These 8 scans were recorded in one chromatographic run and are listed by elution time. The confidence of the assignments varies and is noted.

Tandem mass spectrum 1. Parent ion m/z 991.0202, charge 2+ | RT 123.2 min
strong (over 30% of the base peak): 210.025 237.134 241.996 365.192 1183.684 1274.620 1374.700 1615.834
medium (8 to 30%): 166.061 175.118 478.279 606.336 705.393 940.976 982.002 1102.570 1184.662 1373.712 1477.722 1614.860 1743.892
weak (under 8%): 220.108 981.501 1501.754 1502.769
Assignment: VHQLQVGDQSNVSGILER picked at isotope +2
Posterior probability: 0.90
PTMs: none
Theoretical neutral mass: 1978.0232 Da
Precursor neutral mass: 1980.026 Da (M+2 peak)
Peak annotations:
y1	175.12
y10	1102.57
y12	1274.62
y13	1373.71
y14	1501.75
y15	1614.86
b2	237.13
b3	365.19
b4	478.28
b5	606.34
b6	705.39
b13-H2O	1374.70
p-NH3²⁺	981.50
p-NH3²⁺+i	982.00
y14+i	1502.77

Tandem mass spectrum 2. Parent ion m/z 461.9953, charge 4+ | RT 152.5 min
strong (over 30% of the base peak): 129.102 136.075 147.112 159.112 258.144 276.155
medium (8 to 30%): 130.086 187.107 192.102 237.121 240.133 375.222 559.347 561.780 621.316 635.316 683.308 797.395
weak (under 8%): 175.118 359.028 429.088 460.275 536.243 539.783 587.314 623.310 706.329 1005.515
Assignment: YTDRFPKVDFLSVEK picked at isotope +1
Posterior probability: 0.99
PTMs: none
Theoretical neutral mass: 1842.9516 Da
Precursor neutral mass: 1843.952 Da (M+1 peak)
Peak annotations:
y1	147.11
y2	276.16
y3	375.22
b4	536.24
b5	683.31
b9²⁺	561.78
b10²⁺	635.32
y1-H2O	129.10
y1-NH3	130.09
y2-H2O	258.14
a2	237.12
internal SV-CO	159.11
internal SV	187.11
internal PKVDF	587.31
imm. Y	136.08

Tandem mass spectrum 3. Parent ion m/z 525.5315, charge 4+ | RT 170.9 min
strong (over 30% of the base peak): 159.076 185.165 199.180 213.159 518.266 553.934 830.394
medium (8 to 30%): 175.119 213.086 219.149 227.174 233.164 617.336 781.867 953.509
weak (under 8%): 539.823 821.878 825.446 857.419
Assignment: LVLIPDDNHQQFDLFRK picked at isotope +1
Posterior probability: 0.85
PTMs: none
Theoretical neutral mass: 2097.1007 Da
Precursor neutral mass: 2098.097 Da (M+1 peak)
Peak annotations:
y6	825.45
y7	953.51
y12²⁺	781.87
y13²⁺	830.39
y13³⁺	553.93
b2	213.16
y13-NH3²⁺	821.88
a2	185.17
internal LI-CO	199.18
internal PD	213.09
internal LI	227.17

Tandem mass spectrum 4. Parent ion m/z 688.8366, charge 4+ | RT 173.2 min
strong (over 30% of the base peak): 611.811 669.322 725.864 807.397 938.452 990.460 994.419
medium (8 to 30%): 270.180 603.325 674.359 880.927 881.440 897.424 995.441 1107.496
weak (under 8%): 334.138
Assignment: IRGFEASNDFYLDGIRDDSQYIR picked at isotope +2
Posterior probability: 0.90
PTMs: none
Theoretical neutral mass: 2749.3096 Da
Precursor neutral mass: 2751.317 Da (M+2 peak)
Peak annotations:
y10²⁺	611.81
y11²⁺	669.32
y12²⁺	725.86
y13²⁺	807.40
y14²⁺	880.93
y15²⁺	938.45
b5	603.33
b6	674.36
b9	990.46
internal GFE	334.14

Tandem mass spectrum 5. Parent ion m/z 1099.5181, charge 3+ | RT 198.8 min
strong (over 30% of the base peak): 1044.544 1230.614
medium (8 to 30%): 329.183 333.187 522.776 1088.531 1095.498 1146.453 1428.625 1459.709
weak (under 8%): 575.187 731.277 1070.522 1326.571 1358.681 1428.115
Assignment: EVGSVGQFAGGVPAM(+15.99)C(+57.02)DGVTQGEPGMELAIASR picked at isotope +3
Posterior probability: 0.50
Next best: DIGSVGQFAGGVPAM(+15.99)C(+57.02)DGVTQGEPGMELAIASR picked at isotope +3 (0.10)
The evidence is split between these peptides.
Precursor neutral mass: 3295.532 Da (M+3 peak)
Peak annotations (first sequence):
y3	333.19
y10	1044.54
y10²⁺	522.78
y12	1230.61
y13	1358.68
y14	1459.71
b12	1088.53
b12-H2O	1070.52
internal VTQ	329.18

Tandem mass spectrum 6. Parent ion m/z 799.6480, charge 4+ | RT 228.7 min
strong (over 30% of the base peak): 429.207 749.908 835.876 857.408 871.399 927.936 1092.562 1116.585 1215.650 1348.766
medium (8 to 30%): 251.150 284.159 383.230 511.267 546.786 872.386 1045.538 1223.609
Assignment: LASHGLDLVDAM(+15.99)VIAADSTASDEKVAEYER picked at isotope +3
Posterior probability: 0.60
Precursor neutral mass: 3194.563 Da (M+3 peak)
Peak annotations:
y15²⁺	835.88
y16²⁺	871.40
y17²⁺	927.94
b10²⁺	511.27
b11	1092.56
b11²⁺	546.79

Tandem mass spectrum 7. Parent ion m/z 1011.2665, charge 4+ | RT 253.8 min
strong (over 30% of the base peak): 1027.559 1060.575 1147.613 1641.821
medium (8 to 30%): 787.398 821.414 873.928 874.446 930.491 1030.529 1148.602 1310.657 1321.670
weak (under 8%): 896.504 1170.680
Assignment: QGDQIKLIMPGNITFATDSANIAPSFYSPLNNLAGSFK picked at isotope +1
Posterior probability: 0.55
Precursor neutral mass: 4041.037 Da (M+1 peak)
Peak annotations:
y10	1060.58
y11	1147.61
y12	1310.66
y15	1641.82
y15²⁺	821.41
b8	896.50
b9	1027.56

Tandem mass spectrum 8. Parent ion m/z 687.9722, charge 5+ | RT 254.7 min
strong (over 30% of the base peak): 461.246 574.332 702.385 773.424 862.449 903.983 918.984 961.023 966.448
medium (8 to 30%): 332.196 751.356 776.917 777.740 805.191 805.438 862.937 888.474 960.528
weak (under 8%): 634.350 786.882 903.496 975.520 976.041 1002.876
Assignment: FALVDDVKVLEQQLLAAKDAHDELAGALAQSR picked at isotope +1
Posterior probability: 0.90
PTMs: none
Theoretical neutral mass: 3433.8205 Da
Precursor neutral mass: 3434.825 Da (M+1 peak)
Peak annotations:
y4	461.25
y5	574.33
y7	702.39
y8	773.42
y17²⁺	862.45
y18²⁺	918.98
y19²⁺	975.52
b3	332.20
b8	888.47

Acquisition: The sample was prepared from Pseudomonas putida KT2440. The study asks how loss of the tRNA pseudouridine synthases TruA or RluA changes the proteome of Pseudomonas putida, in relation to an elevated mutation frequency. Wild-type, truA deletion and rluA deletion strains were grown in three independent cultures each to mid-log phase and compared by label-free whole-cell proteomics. Sample details: strain: PaW85 (KT2440 isogenic); material: whole cells; genotype: rluA deletion; medium: M9 glucose + casamino acids; time: mid-log phase. The protein sample was treated with trypsin for digestion. Measurements were performed with LTQ Orbitrap XL as the instrument.